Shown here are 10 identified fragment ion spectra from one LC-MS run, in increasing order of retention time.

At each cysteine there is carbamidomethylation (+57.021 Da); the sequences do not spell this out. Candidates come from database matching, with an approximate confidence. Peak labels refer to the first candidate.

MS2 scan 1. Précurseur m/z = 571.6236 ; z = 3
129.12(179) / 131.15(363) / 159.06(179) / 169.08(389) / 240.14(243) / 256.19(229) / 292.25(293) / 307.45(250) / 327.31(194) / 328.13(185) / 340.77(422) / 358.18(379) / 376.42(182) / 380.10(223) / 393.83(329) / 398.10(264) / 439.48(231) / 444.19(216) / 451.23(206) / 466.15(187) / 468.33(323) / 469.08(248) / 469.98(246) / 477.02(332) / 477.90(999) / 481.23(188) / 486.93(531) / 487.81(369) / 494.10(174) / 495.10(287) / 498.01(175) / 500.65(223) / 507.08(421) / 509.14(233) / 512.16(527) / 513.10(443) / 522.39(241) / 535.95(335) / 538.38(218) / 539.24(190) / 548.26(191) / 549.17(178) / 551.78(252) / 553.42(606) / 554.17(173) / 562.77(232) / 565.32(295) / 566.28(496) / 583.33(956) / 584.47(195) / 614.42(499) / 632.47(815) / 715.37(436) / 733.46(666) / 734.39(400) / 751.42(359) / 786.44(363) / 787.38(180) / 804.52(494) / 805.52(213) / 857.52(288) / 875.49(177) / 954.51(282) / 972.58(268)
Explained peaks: y8 632.47, y9 +T 733.46, y10 +A 804.52, y11 +A 875.49, y12 +P 972.58, y12(2+) 486.93, y13(2+) +A 522.39, b2 +SA 159.06, b3 +P 256.19, b7-18 538.38, a2 131.15, y9 isotope 734.39, y10 isotope 805.52
Peptide call: SAPGTAANAPAATGSAGAAAK
Certainty: 99%
Lower-ranked matches: none close
Elemental formula: C70H117N23O27

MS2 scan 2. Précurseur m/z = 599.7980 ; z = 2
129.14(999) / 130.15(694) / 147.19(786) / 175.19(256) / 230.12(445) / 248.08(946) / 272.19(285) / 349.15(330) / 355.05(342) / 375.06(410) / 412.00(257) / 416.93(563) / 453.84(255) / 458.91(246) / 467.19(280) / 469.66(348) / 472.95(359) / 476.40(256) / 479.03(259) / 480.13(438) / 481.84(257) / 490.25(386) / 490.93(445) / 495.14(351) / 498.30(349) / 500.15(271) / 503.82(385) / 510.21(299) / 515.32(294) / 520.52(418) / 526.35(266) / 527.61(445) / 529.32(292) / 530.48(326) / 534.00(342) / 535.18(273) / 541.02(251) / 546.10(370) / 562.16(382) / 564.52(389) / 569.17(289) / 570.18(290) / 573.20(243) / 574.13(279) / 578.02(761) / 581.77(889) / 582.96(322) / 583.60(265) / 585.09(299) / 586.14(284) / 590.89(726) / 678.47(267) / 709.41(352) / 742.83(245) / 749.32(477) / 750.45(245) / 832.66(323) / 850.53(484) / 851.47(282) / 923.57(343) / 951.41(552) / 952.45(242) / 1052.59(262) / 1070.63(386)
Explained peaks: y1 +K 147.19, y2 +T 248.08, y3 +T 349.15, y5 +QT 578.02, y6 +M 709.41, y8(2+) +RD 490.93, y9(2+) +F 564.52, b3 +AFR 375.06, b4 +D 490.25, b6 +MQ 749.32, b7 +T 850.53, b8 +T 951.41, b8(2+) 476.40, b9 +T 1052.59, y1-18 129.14, y8-18(2+) 481.84, precursor-18(2+) 590.89, b6 isotope 750.45, b7 isotope 851.47, b8 isotope 952.45
Peptide call: AFRDMQTTTK
Certainty: 99%
Lower-ranked matches: none close
Elemental formula: C50H83N15O17S

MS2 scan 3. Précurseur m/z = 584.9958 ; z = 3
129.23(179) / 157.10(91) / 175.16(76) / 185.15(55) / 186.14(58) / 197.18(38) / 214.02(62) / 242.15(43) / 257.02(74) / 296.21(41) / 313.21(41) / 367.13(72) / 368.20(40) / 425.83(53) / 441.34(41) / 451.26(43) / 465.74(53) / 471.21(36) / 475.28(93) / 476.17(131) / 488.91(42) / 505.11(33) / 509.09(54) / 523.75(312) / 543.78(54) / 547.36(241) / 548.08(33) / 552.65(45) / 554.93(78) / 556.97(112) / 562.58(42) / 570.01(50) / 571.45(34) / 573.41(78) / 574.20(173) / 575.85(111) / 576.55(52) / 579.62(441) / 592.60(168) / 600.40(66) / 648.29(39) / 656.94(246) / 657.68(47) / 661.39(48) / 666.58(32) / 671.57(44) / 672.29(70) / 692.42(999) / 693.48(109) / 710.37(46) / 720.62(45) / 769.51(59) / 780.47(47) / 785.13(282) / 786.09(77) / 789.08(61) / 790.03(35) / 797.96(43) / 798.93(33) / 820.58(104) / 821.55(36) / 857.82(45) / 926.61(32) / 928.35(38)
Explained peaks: y1 +R 175.16, y9 928.35, y11(2+) +AL 556.97, y12(2+) +A 592.60, y13(2+) +E 656.94, y14(2+) +A 692.42, y16(2+) +GK 785.13, y16(3+) 523.75, y17(2+) +A 820.58, y17(3+) 547.36, b2 +LA 185.15, b3 +G 242.15, b5 +KA 441.34, a2 or y1-18 157.10
Peptide call: LAGKAEAALGERPSGAVR
Certainty: 99%
Lower-ranked matches: none close
Elemental formula: C74H129N25O24

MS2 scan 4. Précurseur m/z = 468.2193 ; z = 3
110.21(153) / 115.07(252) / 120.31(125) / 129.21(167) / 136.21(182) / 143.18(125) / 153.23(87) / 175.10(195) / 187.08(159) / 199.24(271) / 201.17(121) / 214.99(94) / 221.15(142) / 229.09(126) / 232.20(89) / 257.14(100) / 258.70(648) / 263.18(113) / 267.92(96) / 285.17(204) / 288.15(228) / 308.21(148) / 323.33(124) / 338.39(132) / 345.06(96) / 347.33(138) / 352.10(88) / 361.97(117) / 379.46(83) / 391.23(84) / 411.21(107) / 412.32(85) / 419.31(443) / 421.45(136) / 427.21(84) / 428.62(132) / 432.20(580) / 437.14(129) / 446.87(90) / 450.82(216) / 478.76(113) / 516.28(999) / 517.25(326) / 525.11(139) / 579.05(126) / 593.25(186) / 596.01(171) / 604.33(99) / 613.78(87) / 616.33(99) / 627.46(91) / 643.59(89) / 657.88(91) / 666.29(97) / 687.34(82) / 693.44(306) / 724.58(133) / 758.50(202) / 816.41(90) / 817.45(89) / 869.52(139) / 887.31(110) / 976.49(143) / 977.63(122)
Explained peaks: y1 +R 175.10, y2 +L 288.15, y3 +M 419.31, y4 +P 516.28, y4(2+) 258.70, y5(2+) +E 323.33, y8 +SED 976.49, y11(2+) +AFH 666.29, b2 +AA 143.18, b4 +FH 427.21, b8 887.31, a2 115.07, Imm-H 110.21, y4 isotope 517.25
Peptide call: AAFHSEDEPMLR
Certainty: 99%
Lower-ranked matches: none close
Elemental formula: C60H91N17O20S

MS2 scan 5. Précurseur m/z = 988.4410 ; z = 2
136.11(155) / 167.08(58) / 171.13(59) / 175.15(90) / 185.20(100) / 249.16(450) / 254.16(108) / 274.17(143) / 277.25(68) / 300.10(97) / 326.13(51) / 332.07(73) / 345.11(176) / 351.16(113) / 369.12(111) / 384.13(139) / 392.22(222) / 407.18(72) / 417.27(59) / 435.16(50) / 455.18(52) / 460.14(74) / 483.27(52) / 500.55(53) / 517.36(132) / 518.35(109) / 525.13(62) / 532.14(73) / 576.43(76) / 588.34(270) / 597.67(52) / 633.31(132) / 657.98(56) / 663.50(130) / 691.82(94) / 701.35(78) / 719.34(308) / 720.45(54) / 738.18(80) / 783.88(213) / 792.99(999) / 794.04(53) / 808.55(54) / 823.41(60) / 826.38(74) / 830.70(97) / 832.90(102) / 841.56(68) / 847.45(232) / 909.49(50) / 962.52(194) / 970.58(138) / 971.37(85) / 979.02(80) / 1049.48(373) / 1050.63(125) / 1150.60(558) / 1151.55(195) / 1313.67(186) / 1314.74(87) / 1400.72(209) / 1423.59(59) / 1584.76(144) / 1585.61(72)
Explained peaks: y1 +R 175.15, y2 +V 274.17, y5 +GDA 517.36, y6 +A 588.34, y7 +M 719.34, y8 +Q 847.45, y9 +D 962.52, y10 +S 1049.48, y11 +T 1150.60, y12 +Y 1313.67, y13 +S 1400.72, y15 +P[Oxidation]A 1584.76, y15(2+) 792.99, b2 +LY 277.25, b3 +D 392.22, b5 +P[Oxidation]A 576.43, b6 +S 663.50, b7 +Y 826.38, y7-18 701.35, y13-18(2+) 691.82, y15-18(2+) 783.88, y16-18(2+) 841.56, b7-18 808.55, b8-18 909.49, a2 249.16, Imm-Y 136.11, y7 isotope 720.45, y10 isotope 1050.63, y11 isotope 1151.55, y12 isotope 1314.74, y15 isotope 1585.61
Peptide call: LYDP[Oxidation]ASYTSDQMAGDAVR
Certainty: 99%
Lower-ranked matches: none close
Elemental formula: C83H126N22O32S

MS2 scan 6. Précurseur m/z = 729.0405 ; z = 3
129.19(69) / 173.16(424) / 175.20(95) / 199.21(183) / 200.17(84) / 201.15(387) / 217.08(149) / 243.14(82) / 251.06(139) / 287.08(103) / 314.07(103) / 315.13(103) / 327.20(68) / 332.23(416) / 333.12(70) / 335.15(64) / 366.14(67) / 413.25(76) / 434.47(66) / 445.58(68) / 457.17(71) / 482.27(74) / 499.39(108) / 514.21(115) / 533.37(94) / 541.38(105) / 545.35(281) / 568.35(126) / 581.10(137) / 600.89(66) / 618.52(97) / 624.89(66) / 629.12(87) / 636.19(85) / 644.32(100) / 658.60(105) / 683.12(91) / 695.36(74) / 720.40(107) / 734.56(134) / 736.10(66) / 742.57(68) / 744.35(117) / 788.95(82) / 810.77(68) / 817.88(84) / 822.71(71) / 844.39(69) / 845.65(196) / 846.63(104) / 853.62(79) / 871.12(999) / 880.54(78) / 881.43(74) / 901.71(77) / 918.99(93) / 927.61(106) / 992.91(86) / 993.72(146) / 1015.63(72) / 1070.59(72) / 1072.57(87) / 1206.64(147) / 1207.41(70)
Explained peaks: y5 545.35, y6 +V 644.32, y8 +AE 844.39, y10 +DI 1072.57, y11(2+) +K 600.89, y15(2+) 822.71, y16(2+) +P 871.12, y16(3+) 581.10, y18(2+) +MI 992.91, b2 +TV 201.15, b3 +M 332.23, y1-18 129.19, a2 173.16
Peptide call: TVMIPEENAKDIAEVPDSVK
Certainty: 99%
Lower-ranked matches: none close
Elemental formula: C94H157N23O34S

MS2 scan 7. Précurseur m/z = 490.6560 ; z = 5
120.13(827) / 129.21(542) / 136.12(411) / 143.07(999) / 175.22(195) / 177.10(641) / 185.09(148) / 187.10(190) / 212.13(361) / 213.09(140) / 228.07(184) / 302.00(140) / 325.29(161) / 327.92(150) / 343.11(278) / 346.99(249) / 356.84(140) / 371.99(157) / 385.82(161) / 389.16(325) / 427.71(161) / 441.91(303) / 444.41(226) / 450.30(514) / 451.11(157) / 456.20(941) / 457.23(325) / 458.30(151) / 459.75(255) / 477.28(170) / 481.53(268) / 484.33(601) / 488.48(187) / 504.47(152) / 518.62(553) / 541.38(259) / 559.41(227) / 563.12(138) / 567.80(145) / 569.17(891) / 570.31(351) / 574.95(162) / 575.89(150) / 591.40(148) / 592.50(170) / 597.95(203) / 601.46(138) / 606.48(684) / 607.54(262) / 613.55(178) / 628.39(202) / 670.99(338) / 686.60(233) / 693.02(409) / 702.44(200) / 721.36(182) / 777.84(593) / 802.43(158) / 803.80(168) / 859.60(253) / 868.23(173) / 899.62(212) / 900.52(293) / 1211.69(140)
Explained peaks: y1 +R 175.22, y6 702.44, y8(2+) +HK 484.33, y10 +PF 1211.69, y10(2+) 606.48, y12(2+) +TK 721.36, y13(2+) +L 777.84, y13(3+) 518.62, b3 +GLG 228.07, a2 143.07, Imm-F 120.13, Imm-Y 136.12
Peptide call: GLGFGADDYLTKPFHKDELVAR
Certainty: 90%
Lower-ranked matches: none close
Elemental formula: C112H169N29O33

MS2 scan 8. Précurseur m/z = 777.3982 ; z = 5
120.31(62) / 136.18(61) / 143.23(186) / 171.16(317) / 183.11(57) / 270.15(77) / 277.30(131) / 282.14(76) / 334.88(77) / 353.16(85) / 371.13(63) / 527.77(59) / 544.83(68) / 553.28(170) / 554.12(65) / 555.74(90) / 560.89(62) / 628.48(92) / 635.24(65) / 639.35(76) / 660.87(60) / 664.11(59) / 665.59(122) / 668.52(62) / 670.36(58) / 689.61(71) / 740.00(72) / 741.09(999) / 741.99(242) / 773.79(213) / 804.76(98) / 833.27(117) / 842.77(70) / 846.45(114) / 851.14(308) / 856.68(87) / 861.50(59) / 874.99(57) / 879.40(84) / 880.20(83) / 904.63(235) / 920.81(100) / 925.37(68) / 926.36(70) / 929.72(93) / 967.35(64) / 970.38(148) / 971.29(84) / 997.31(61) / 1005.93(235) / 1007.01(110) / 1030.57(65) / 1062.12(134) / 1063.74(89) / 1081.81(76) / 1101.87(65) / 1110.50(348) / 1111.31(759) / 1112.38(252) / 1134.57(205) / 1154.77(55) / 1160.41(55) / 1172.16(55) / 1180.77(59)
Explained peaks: y5 553.28, y5(2+) 277.30, y6 +D 668.52, y6(2+) 334.88, y17(2+) 970.38, y18(2+) +A 1005.93, y19(2+) +L 1062.12, y20(3+) +P 741.09, y21(2+) +V 1160.41, b2 +VA 171.16, b3 +V 270.15, b4 +T 371.13, b4-18 353.16, a2 143.23, b25(3+) or y16(2+) 920.81, y20(2+) or y29(3+) 1110.50, Imm-F 120.31, Imm-Y 136.18, y5 isotope 554.12
Peptide call: VAVTLANGERQDYFVPLAVEEGREDETLLDHAVAR
Certainty: 90%
Lower-ranked matches: none close
Elemental formula: C169H268N48O57

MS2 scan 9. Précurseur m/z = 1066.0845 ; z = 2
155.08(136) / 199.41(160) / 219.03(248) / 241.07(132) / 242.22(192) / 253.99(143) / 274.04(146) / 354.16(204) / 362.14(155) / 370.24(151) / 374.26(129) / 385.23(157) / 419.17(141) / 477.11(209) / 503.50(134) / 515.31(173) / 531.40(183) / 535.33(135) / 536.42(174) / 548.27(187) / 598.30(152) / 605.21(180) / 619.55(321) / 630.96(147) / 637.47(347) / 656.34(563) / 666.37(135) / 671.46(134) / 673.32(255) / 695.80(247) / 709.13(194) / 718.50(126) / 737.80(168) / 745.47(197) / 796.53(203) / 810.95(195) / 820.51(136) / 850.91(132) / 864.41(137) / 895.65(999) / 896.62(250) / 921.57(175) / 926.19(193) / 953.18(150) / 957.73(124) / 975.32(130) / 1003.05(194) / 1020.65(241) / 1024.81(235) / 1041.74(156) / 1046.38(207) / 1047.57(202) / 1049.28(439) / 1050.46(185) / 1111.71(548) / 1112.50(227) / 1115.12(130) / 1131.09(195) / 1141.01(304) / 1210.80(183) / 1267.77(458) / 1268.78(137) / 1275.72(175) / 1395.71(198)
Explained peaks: y6 656.34, y9 +PAA 895.65, y10 +E 1024.81, y11 +S 1111.71, y12 +V 1210.80, y13 +G 1267.77, y14 +Q 1395.71, b6 637.47, b8 +VQ 864.41, b9 +G 921.57, b10 +V 1020.65, b6-18 619.55, b7-18 718.50, y9 isotope 896.62, y13 isotope 1268.78
Peptide call: SLFFAAVQGVSEPAAPTALVR
Certainty: 90%
Lower-ranked matches: none close
Elemental formula: C98H155N25O28

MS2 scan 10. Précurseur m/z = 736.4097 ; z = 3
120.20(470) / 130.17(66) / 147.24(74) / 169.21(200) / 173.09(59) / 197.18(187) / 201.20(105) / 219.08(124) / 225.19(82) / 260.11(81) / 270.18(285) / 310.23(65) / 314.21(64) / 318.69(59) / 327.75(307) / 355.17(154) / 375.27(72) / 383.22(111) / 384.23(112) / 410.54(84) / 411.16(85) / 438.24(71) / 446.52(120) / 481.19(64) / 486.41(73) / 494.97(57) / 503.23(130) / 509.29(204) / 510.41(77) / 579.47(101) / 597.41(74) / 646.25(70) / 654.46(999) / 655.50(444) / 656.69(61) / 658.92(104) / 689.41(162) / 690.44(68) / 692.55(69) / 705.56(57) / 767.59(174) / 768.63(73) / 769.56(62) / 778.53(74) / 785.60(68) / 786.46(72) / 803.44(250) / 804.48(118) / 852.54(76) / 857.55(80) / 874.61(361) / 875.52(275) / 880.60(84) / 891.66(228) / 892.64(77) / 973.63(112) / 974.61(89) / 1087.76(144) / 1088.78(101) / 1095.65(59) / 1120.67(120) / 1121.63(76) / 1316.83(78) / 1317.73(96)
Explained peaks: y4 486.41, y6 +PA 654.46, y6(2+) 327.75, y7 +L 767.59, y7(2+) 384.23, y8 +I 880.60, y11(2+) +VLT 597.41, b11-18 1095.65, b17-18(2+) 852.54, y6 isotope 655.50, y7 isotope 768.63
Peptide call: AGTPITWGDDVLTILPATLPR
Certainty: 90%
Lower-ranked matches: none close
Elemental formula: C101H163N25O30

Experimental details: Sample species: Methylorubrum extorquens PA1. Recorded for this sample: strain: PA1; material: bacterial cells. Digestion enzyme: trypsin. Spectra were acquired by HCD fragmentation; the instrument was Orbitrap Fusion. MS2 resolution: low (0.5 m/z tolerance).